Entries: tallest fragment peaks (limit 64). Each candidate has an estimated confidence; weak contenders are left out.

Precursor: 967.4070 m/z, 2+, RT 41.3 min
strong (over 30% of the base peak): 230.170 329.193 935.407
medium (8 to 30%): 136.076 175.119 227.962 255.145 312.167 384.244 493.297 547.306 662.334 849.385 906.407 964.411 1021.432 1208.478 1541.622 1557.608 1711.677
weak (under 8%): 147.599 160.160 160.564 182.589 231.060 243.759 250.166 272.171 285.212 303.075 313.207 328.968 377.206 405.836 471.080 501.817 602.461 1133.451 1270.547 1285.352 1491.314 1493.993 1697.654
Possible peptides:
1) [+229.1629]-M[+15.9949]AYDEDDGGYQDGPR (confidence 99%)
Modifications: a TMT 6/10/11-plex tag on the N-terminus and oxidation on M1 | Molecular formula: C77[13C]4H117N20[15N]O32S | Theoretical neutral mass: 1932.7999 Da | Mass error: -0.2 ppm | Explained intensity: 72% | Backbone bonds with an ion: 7 of 14 | Protein: DnaJ-like-2, isoform A (Droj2, Q9VFV9) | Residues: 382-396 | Stretches of unproven order: A2-D4, E5-D6, G8-D12
Peak identities:
175.119 y(1)
272.171 y(2)
329.193 y(3)
849.385 y(8)
964.411 y(9)
1208.478 y(11)
1557.608 y(14)
377.206 b(1)
255.145 y(2)-NH3
312.167 y(3)-NH3
384.244 b(2)-CH4SO
547.306 b(3)-CH4SO
662.334 b(4)-CH4SO
906.407 b(6)-CH4SO
1021.432 b(7)-CH4SO
1541.622 b(12)-CH4SO
935.407 precursor-CH4SO 2+
231.060 int(DD)
136.076 imm(Y)
230.170 whole tag

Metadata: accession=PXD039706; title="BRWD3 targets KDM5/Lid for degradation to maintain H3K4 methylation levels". The sample was taken from Drosophila melanogaster. The digest was prepared with trypsin. Note that the data were acquired on Orbitrap Fusion with HCD fragmentation.